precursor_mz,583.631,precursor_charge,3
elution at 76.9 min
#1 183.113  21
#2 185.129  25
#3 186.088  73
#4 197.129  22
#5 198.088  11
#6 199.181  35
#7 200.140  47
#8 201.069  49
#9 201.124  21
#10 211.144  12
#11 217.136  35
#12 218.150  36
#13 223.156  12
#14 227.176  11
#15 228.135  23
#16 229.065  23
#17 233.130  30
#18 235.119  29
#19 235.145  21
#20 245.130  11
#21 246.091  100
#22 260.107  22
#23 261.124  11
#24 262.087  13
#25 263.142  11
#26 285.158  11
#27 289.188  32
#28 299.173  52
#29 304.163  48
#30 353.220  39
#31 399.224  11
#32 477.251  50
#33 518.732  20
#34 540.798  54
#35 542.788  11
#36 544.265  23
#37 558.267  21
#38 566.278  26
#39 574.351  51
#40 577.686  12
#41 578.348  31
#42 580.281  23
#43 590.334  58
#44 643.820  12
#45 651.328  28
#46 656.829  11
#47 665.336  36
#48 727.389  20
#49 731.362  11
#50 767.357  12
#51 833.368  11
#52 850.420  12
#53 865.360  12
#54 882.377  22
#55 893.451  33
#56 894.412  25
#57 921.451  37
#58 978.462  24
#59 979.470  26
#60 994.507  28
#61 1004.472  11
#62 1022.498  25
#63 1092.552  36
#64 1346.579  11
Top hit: MNIGQILETHLGMAAK + a sodium ion in place of a proton (+21.982 Da) (site open)
Match confidence: 90%
Neutral mass: 1747.871 Da
Ion assignments:
#1 183.113  21 unknown
#2 185.129  25 unknown
#3 186.088  73 unknown
#4 197.129  22 unknown
#5 198.088  11 unknown
#6 199.181  35 unknown
#7 200.140  47 y2-H2O
#8 201.069  49 unknown
#9 201.124  21 y2-NH3
#10 211.144  12 unknown
#11 217.136  35 unknown
#12 218.150  36 y2
#13 223.156  12 unknown
#14 227.176  11 unknown
#15 228.135  23 unknown
#16 229.065  23 b2-NH3
#17 233.130  30 unknown
#18 235.119  29 unknown
#19 235.145  21 unknown
#20 245.130  11 unknown
#21 246.091  100 b2
#22 260.107  22 internal GMA
#23 261.124  11 unknown
#24 262.087  13 unknown
#25 263.142  11 unknown
#26 285.158  11 internal NIG
#27 289.188  32 y3
#28 299.173  52 internal IGQ
#29 304.163  48 unknown
#30 353.220  39 unknown
#31 399.224  11 unknown
#32 477.251  50 y5
#33 518.732  20 unknown
#34 540.798  54 unknown
#35 542.788  11 unknown
#36 544.265  23 unknown
#37 558.267  21 unknown
#38 566.278  26 unknown
#39 574.351  51 unknown
#40 577.686  12 unknown
#41 578.348  31 unknown
#42 580.281  23 b10²⁺
#43 590.334  58 y6
#44 643.820  12 unknown
#45 651.328  28 unknown
#46 656.829  11 unknown
#47 665.336  36 b12²⁺
#48 727.389  20 y7
#49 731.362  11 unknown
#50 767.357  12 unknown
#51 833.368  11 unknown
#52 850.420  12 unknown
#53 865.360  12 unknown
#54 882.377  22 unknown
#55 893.451  33 a8
#56 894.412  25 unknown
#57 921.451  37 b8
#58 978.462  24 unknown
#59 979.470  26 y9
#60 994.507  28 a9
#61 1004.472  11 unknown
#62 1022.498  25 b9
#63 1092.552  36 y10
#64 1346.579  11 unknown

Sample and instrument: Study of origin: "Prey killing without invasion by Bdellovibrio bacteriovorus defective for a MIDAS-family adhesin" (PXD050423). Conditions of this sample: organism: Escherichia coli prey with Bdellovibrio bacteriovorus predator; strain: B. bacteriovorus HD100 Δbd0875 on E. coli S17-1; material: empty bdelloplasts enriched by Percoll gradient; genotype: predator deletion of bd0875 (MIDAS adhesin). enzyme=trypsin. Instrument: Q Exactive, HCD.